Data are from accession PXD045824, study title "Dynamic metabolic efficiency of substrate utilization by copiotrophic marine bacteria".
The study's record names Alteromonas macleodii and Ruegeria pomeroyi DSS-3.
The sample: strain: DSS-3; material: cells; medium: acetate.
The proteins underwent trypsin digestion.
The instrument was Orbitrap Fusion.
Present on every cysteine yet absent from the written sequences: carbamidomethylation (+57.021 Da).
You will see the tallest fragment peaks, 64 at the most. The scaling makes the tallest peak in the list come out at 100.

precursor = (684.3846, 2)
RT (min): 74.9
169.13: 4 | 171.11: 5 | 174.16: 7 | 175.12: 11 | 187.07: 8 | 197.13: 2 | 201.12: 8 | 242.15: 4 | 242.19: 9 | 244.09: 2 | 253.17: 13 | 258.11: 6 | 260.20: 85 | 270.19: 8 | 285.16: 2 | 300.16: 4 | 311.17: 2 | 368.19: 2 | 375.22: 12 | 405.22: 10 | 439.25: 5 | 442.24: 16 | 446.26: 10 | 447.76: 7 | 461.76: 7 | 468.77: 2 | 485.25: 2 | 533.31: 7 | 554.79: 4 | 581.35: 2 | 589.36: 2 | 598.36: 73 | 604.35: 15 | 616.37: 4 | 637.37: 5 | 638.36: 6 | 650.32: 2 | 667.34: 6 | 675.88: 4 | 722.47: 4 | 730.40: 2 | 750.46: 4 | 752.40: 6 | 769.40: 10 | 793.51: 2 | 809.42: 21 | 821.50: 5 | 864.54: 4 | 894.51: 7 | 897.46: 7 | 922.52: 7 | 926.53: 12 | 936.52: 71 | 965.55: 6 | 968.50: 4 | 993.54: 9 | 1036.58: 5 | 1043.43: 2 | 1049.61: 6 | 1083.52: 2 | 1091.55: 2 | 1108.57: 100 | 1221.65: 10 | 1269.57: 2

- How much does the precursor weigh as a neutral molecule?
  Neutral mass: 1366.755 Da; formula: (m/z − 1.00728) × 2.

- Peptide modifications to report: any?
  Nope.

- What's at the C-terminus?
  That is lysine (K).

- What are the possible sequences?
  GDLRPVNGLADIK (confidence 99%)

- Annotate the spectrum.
  260.20 is y2+ | 375.22 is y3+ | 446.26 is y4+ | 616.37 is y6+ | 730.40 is y7+ | 926.53 is y9+ | 598.36 is y11++ | 442.24 is b4+ | 638.36 is b6+ | 752.40 is b7+ | 809.42 is b8+ | 405.22 is b8++ | 922.52 is b9+ | 461.76 is b9++ | 993.54 is b10+ | 1108.57 is b11+ | 554.79 is b11++ | 1221.65 is b12+ | 242.19 is y2-H2O+ | 533.31 is y10-NH3++ | 589.36 is y11-H2O++ | 311.17 is b6-NH3++ | 368.19 is b7-NH3++ | 1091.55 is b11-NH3+ | 894.51 is a9+ | 965.55 is a10+ | 675.88 is prec-NH3++ | 169.13 is internal PV-CO | 171.11 is internal GL | 187.07 is internal AD | 197.13 is internal PV | 242.15 is internal GLA | 270.19 is internal LR | 285.16 is internal NGL | 300.16 is internal LAD
Probable co-eluting peptide: VGEDAQGNIFYR [z=2] - 175.12 is y1+ | 485.25 is y3+ | 769.40 is y6+ | 897.46 is y7+ | 968.50 is y8+ | 1083.52 is y9+ | 1269.57 is y11+